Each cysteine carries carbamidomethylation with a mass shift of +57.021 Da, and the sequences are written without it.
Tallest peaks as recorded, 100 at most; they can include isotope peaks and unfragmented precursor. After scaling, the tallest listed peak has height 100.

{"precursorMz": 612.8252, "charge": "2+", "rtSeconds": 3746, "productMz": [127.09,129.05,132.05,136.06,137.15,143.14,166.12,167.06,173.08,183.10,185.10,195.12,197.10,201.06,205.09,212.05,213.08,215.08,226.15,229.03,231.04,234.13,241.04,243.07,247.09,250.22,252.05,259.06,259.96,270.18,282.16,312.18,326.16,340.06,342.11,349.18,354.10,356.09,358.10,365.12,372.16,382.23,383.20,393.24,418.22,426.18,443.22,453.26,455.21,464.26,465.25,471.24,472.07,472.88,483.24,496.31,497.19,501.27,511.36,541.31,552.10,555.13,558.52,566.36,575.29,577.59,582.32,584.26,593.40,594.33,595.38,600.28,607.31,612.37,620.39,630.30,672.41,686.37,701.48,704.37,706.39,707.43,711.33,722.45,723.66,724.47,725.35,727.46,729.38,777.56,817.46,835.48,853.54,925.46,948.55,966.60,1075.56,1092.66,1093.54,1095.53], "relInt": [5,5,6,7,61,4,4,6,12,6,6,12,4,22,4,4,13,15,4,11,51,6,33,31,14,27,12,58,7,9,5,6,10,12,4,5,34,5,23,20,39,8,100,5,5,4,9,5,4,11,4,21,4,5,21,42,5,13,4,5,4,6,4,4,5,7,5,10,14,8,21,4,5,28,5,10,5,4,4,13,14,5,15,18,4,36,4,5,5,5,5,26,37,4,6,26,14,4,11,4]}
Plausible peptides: {"EELEEVIK[+8.0142]DI": "confident, 99%"}
Modified residues: a heavy SILAC label on K8
Calculated monoisotopic mass: 1223.6376 Da
Error: -1.5 ppm
Intensity explained: 50%
Organism: Homo sapiens
Neutral mass: 1223.636 Da
Peak identities: 132.05 (y1), 229.03 (y2-H2O), 231.04 (a2), 241.04 (b2-H2O), 247.09 (y2), 259.06 (b2), 354.10 (b3-H2O), 372.16 (b3), 383.20 (y3), 483.24 (b4-H2O), 496.31 (y4), 497.19 (y4 iso1), 501.27 (b4), 595.38 (y5), 630.30 (b5), 706.39 (y6-H2O), 711.33 (b6-H2O), 724.47 (y6), 725.35 (y6 iso1), 729.38 (b6), 835.48 (y7-H2O), 853.54 (y7), 948.55 (y8-H2O), 966.60 (y8), 1075.56 (b9-H2O), 1093.54 (b9), 1095.53 (y9)

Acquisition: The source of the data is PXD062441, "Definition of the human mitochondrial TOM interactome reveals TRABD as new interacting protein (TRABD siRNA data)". Source species: Homo sapiens. Sample details: strain: HEK293 Flp-In T-REx; material: whole cell lysate; medium: SILAC DMEM high glucose with 10% dialyzed FBS; time: 72 h after siRNA transfection; silac mix: TRABD siRNA versus non-targeting siRNA. Peptides were generated by digestion with trypsin. Spectra were acquired by HCD fragmentation; the instrument was Orbitrap Ascend. Fragment masses are of low resolution, good to about 0.5 m/z.